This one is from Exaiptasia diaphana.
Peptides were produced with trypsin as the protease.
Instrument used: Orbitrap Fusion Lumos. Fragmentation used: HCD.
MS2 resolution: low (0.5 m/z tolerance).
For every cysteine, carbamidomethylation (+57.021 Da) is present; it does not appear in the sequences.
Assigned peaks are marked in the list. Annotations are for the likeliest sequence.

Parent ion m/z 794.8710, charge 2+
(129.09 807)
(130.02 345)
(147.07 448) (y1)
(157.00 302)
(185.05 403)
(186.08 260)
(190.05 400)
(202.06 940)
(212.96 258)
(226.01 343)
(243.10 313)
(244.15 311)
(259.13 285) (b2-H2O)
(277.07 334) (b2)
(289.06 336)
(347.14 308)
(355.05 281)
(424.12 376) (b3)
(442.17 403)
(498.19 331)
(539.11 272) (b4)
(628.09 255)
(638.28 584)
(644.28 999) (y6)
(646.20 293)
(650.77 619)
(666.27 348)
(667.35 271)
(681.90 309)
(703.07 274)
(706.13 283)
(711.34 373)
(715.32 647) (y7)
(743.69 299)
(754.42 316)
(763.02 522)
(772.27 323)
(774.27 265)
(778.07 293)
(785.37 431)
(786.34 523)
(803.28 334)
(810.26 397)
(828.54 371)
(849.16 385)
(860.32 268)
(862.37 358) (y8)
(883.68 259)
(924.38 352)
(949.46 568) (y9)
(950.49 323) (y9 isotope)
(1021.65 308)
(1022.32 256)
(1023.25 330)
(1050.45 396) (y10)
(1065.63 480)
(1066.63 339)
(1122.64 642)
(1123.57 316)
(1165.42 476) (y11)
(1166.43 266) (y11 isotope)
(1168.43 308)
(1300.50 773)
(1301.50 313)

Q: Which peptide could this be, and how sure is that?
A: M[Oxidation]EFDTSFAPNTGKK 99%

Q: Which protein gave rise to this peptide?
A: Voltage-dependent anion-selective channel protein 2 (A0A913WQV4), residues 98 to 111.

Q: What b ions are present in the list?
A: b2, b3 and b4.

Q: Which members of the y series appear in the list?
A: y1, y6, y7, y8, y9, y10 and y11.